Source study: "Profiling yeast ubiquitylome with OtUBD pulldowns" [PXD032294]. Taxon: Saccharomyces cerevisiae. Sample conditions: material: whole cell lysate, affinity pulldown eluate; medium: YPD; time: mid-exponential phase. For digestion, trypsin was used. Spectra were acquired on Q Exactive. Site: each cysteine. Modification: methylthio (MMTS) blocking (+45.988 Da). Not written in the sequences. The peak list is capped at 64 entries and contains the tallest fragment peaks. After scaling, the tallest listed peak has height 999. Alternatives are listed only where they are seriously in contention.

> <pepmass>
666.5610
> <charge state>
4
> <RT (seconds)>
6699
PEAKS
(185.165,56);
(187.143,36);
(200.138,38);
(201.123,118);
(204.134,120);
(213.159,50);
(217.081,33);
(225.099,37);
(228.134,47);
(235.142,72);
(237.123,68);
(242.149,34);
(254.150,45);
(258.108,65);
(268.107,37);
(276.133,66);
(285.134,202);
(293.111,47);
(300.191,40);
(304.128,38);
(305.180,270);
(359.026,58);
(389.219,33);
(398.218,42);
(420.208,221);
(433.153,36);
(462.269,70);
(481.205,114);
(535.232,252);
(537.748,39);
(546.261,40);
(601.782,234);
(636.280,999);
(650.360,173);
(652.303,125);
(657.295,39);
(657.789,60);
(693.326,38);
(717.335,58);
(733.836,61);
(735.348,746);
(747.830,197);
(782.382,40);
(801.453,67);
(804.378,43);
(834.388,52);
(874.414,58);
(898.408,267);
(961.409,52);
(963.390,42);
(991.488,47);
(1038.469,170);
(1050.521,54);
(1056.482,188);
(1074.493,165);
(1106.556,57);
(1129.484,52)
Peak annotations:
204.134	y2
305.180	y3
420.208	y4
535.232	y5
636.280	y6
735.348	y7
898.408	y8
1056.482	y10
228.134	b2
961.409	b8
481.205	b8++
1074.493	b9
537.748	b9++
601.782	b10++
747.830	b12++
804.378	b13++
717.335	y7-H2O
1038.469	y10-H2O
657.295	b11-H2O++
657.789	b11-NH3++
200.138	a2
201.123	int VT
217.081	int TD
242.149	int LQ
258.108	int QE
293.111	int EY
433.153	int TDDT
Suggested sequence: INNHEHTDLQEYLGTYVTDDTGK 99%
Formula: C114H171N31O43; Precursor error: +0.1 ppm; Explained intensity: 71%; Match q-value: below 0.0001; Protein's organism: Saccharomyces cerevisiae; Precursor neutral mass: 2662.215 Da; Order taken from the database: I1-N2, N3-D8, E11-Y12, G14-T15, G22-K23